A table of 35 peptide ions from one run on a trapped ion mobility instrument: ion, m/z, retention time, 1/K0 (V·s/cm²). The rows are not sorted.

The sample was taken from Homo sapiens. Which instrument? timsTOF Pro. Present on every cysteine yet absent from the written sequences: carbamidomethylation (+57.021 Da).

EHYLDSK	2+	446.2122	6.2	0.808
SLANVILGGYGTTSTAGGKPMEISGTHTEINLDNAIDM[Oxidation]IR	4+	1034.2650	86.4	1.237
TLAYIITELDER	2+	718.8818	77.9	1.041
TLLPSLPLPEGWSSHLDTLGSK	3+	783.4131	92.2	0.956
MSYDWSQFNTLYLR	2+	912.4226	84.8	1.146
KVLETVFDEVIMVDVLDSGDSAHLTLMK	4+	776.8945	102.9	1.000
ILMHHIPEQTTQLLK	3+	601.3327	46.5	0.870
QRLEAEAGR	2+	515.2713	9.5	0.850
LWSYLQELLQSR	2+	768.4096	94.5	1.040
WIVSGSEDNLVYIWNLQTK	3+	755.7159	95.9	0.986
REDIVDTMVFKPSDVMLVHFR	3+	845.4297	80.6	1.011
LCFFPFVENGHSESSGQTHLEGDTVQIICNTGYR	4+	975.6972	81.9	1.143
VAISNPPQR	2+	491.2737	23.6	0.816
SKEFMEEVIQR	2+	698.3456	43.8	0.998
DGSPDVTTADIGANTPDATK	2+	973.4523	46.4	1.157
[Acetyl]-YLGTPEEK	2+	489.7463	33.1	0.870
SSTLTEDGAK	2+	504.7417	13.3	0.807
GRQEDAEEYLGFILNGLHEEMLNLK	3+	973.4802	105.7	1.185
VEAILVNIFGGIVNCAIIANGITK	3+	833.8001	110.8	0.983
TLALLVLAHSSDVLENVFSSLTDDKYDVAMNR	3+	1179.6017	109.6	1.225
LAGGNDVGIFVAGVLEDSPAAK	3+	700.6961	92.0	0.990
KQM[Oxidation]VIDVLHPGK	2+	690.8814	32.7	0.984
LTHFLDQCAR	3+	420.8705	32.3	0.765
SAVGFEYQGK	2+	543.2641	34.1	0.865
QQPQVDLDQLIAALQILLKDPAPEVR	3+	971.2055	112.6	1.177
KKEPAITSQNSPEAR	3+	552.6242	15.9	0.829
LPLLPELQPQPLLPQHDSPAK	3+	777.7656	81.0	0.982
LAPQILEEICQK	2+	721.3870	65.2	1.022
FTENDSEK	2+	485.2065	7.2	0.840
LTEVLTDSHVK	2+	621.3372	33.2	0.973
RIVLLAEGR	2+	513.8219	35.0	0.877
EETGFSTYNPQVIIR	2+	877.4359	63.9	1.104
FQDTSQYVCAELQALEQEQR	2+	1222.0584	81.3	1.277
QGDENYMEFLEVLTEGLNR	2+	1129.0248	108.0	1.252
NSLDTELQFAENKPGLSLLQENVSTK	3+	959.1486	78.8	1.050